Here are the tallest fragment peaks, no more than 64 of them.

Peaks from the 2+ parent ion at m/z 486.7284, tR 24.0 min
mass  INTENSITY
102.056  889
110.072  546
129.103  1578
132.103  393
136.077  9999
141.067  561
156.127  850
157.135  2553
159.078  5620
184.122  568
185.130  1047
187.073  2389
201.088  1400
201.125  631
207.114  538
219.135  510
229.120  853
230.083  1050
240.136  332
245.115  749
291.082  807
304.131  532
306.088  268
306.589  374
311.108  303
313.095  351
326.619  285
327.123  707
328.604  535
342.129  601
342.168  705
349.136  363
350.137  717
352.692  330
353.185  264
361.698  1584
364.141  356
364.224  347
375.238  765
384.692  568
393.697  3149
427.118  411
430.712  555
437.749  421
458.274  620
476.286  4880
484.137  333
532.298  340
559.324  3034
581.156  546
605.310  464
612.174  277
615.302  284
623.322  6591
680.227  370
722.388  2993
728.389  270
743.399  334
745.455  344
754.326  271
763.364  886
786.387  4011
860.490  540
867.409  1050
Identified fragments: 132.103 y1+, 136.077 immonium Y, 159.078 a2+, 187.073 b2+, 201.125 y2-H2O+, 219.135 y2+, 311.108 int YM[Oxidation], 350.137 b3+, 361.698 y6-CH4SO++, 375.238 y3+, 384.692 y6-H2O++, 393.697 y6++, 458.274 y4-H2O+, 476.286 y4+, 559.324 y5-CH4SO+, 605.310 y5-H2O+, 623.322 y5+, 722.388 y6-CH4SO+, 754.326 b6+, 786.387 y6+
Rank 1: DAYM[Oxidation]TRSL (0.99)
Modifications: oxidation on M4 | Precursor mass error: +4.1 ppm | Matched intensity: 64% | Cleavages seen: 6 of 7 | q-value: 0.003 | Species: Homo sapiens | Order not fixed by the main ion series: D1-A2

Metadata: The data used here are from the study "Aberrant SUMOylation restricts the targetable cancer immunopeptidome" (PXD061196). The sample material stems from Homo sapiens. Sample conditions: strain: Karpas-1106P; material: cells (cell line); health: primary mediastinal large B-cell lymphoma; extract: HLA class-I bound peptides (W6/32 immunopurification). Measurement was carried out with no protease digestion. The measurements used Q Exactive as the mass spectrometer and HCD for fragmentation.